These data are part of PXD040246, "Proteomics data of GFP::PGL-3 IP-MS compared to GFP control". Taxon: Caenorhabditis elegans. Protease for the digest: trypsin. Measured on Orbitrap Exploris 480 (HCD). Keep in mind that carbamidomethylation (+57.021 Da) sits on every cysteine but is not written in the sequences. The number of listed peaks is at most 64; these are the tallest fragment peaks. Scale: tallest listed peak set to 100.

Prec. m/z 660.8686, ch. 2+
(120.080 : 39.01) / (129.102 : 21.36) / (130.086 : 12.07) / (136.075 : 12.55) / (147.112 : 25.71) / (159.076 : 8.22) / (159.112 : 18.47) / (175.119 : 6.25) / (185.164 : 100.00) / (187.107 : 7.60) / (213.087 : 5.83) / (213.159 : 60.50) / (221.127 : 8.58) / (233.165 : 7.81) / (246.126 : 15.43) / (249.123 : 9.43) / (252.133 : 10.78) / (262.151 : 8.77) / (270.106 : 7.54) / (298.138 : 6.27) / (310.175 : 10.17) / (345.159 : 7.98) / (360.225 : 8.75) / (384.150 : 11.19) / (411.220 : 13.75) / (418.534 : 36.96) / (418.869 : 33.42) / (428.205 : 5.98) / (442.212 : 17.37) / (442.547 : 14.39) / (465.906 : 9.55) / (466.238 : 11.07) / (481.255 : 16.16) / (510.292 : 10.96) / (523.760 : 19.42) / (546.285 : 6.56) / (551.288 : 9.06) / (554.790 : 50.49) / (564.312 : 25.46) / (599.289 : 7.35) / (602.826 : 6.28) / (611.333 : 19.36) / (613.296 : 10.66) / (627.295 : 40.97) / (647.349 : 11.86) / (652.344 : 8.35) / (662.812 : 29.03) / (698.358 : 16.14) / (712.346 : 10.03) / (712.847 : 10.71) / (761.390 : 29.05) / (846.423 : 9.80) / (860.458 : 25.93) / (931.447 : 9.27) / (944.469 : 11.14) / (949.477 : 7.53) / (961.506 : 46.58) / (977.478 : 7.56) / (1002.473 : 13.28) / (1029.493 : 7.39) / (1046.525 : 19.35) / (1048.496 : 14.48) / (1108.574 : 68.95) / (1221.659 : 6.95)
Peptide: VLFTVNHVTYK
How sure: 99%
Could also be: none in contention
Formula: C63H97N15O16
Mass error: -0.9 ppm
Intensity explained: 52%
Bonds covered: 10 of 10
From protein: Acetoacetyl-CoA synthetase (sur-5, Q21166)
Residues the ladder does not order: none
Identified fragments: immonium F = 120.080 | y1-H2O = 129.102 | y1-NH3 = 130.086 | immonium Y = 136.075 | y1 = 147.112 | a2 = 185.164 | b2 = 213.159 | int FT-CO = 221.127 | int FT = 249.123 | y2 = 310.175 | b3 = 360.225 | y3 = 411.220 | y8++ = 481.255 | y4 = 510.292 | y9++ = 554.790 | y10++ = 611.333 | y5 = 647.349 | y6 = 761.390 | y7 = 860.458 | y8 = 961.506 | y9 = 1108.574 | y10 = 1221.659